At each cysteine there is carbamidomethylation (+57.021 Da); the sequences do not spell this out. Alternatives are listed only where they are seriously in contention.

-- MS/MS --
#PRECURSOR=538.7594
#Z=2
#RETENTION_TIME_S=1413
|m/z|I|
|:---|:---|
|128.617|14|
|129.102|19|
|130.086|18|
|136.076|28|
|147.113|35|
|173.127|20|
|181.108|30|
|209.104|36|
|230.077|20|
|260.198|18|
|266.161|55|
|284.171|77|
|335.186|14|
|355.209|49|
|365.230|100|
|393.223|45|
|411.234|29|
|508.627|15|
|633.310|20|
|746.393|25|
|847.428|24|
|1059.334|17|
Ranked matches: {"NDTLEEDLK": "99%"}
PTMs: none
Formula: C44H73N11O20
Monoisotopic mass: 1075.5033 Da
Precursor mass error: +0.8 ppm
Observed mass: 1075.504 Da
Peak identities:
ion	m/z
y1-H2O	129.102
y1-NH3	130.086
y1	147.113
b2	230.077
y2	260.198
y5	633.310
y6	746.393

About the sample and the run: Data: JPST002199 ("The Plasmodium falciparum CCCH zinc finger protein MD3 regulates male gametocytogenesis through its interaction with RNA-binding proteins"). Conditions of this sample: organism: Plasmodium falciparum. Digestion: trypsin. These are HCD spectra.